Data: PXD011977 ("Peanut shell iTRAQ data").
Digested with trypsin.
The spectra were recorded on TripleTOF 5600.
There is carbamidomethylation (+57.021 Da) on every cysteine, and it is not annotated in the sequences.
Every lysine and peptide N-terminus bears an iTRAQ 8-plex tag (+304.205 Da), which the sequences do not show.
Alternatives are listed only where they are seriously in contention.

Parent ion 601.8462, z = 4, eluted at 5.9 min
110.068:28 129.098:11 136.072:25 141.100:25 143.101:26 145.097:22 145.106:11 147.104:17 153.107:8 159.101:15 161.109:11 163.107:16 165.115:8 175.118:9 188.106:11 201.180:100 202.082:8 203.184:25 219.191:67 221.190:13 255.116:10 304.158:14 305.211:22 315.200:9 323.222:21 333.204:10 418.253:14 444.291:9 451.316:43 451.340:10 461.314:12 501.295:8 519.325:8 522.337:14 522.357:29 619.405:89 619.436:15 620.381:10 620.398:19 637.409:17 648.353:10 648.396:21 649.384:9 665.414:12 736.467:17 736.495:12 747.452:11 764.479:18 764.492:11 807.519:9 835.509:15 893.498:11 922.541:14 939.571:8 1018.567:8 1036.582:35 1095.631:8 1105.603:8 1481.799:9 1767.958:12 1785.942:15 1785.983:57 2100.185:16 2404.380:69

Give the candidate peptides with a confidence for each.
RGFVASNSKDDPAK
Confidence: 99%
Other contenders: none

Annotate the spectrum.
305.211 tag ion, 333.204 b3++, 418.253 b5++, 451.316 y1, 461.314 b1, 522.357 y2, 619.405 y3, 637.409 a3, 665.414 b3, 747.452 b4-NH3, 764.479 b4, 807.519 a5, 835.509 b5, 893.498 b11++, 922.541 b6, 1018.567 b7-H2O, 1036.582 b7, 1105.603 b8-H2O, 1767.958 b11-H2O, 1785.983 b11, 2404.380 p

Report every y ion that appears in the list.
y1, y2 and y3.

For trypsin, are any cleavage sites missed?
Yes, 2; the enzyme did not cut after R1 and K9.

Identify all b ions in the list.
b1, b3, b4, b5, b6, b7 and b11.